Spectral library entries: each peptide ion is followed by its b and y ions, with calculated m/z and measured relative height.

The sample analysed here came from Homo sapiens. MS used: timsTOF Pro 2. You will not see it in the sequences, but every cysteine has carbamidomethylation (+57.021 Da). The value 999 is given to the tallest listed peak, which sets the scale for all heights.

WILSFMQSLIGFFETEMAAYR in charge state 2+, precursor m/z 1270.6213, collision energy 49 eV
300.17:539 "b2",338.18:999 "y2",409.22:500 "y3",413.25:859 "b3",480.26:220 "y4",
500.29:559 "b4",611.30:240 "y5",647.36:500 "b5",740.34:400 "y6",778.40:519 "b6",
841.39:639 "y7",906.45:440 "b7",1106.57:220 "b9",1117.50:539 "y9",1219.65:839 "b10",
1321.59:220 "y11"

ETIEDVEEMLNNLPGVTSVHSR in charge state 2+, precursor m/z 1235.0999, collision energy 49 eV
585.31:640 "y5",588.25:999 "b5",686.36:421 "y6",816.36:328 "b7",939.50:312 "y9",
1303.57:515 "b11",1393.75:187 "y13"

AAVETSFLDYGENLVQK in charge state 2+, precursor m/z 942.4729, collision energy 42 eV
242.15:584 "b3",275.17:661 "y2",371.19:571 "b4",374.24:584 "y3",472.24:584 "b5",
487.32:753 "y4",559.27:493 "b6",601.37:610 "y5",706.34:999 "b7",730.41:545 "y6",
787.43:960 "y7",819.42:545 "b8",934.45:324 "b9",950.49:143 "y8",1065.52:298 "y9",
1097.52:156 "b10",1178.61:130 "y10",1642.80:311 "y14"

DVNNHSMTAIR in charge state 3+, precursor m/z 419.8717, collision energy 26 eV
288.20:244 "y2",329.15:306 "b3",359.24:375 "y3",408.21:412 "y7 2+",460.29:999 "y4",
465.23:306 "y8 2+",522.26:518 "y9 2+",571.79:325 "y10 2+",580.25:81 "b5",591.33:181 "y5",
678.36:319 "y6",815.42:75 "y7",929.46:387 "y8"

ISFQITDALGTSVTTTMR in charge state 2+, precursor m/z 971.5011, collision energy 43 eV
476.25:999 "b4",589.33:545 "b5",795.40:522 "y7",876.45:250 "b8",953.47:885 "y9",
1066.56:250 "y10"

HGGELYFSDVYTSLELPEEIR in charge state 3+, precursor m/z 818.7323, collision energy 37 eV
288.20:269 "y2",322.17:319 "y5 2+",329.15:250 "b6 2+",378.72:362 "y6 2+",381.15:219 "b4",
402.69:425 "b7 2+",417.25:137 "y3",494.24:162 "b5",503.72:368 "b9 2+",553.25:506 "b10 2+",
593.82:150 "y10 2+",634.78:631 "b11 2+",643.34:999 "y5",657.30:568 "b6",675.35:156 "y11 2+",
685.31:150 "b12 2+",728.82:281 "b13 2+",756.43:393 "y6",785.36:325 "b14 2+",804.37:225 "b7",
849.89:250 "b15 2+",885.47:662 "y7",891.40:125 "b8",998.55:125 "y8",1006.43:368 "b9",
1085.58:69 "y9",1105.49:231 "b10",1186.63:62 "y10",1268.56:300 "b11",1349.69:75 "y11"

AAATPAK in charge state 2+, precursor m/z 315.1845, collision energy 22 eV
218.15:237 "y2",315.20:847 "y3",416.25:203 "y4",487.29:660 "y5",558.32:999 "y6"

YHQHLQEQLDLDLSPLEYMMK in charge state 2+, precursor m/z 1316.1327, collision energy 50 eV
278.15:999 "y2",301.13:922 "b2",429.19:480 "b3",566.25:192 "b4",572.26:941 "y4",
679.33:211 "b5",911.44:403 "y7",998.47:192 "y8",1111.55:711 "y9"

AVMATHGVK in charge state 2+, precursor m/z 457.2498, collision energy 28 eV
303.20:123 "y3",373.19:224 "b4",440.26:454 "y4",541.31:390 "y5",612.35:363 "y6",
668.32:118 "b7",743.39:999 "y7",842.46:251 "y8"

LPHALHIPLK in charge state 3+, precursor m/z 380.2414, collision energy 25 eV
304.20:649 "y5 2+",335.20:311 "b6 2+",357.25:999 "y3",391.74:571 "b7 2+",419.24:350 "b4",
464.79:818 "y8 2+",470.33:143 "y4",513.32:726 "y9 2+",532.32:143 "b5"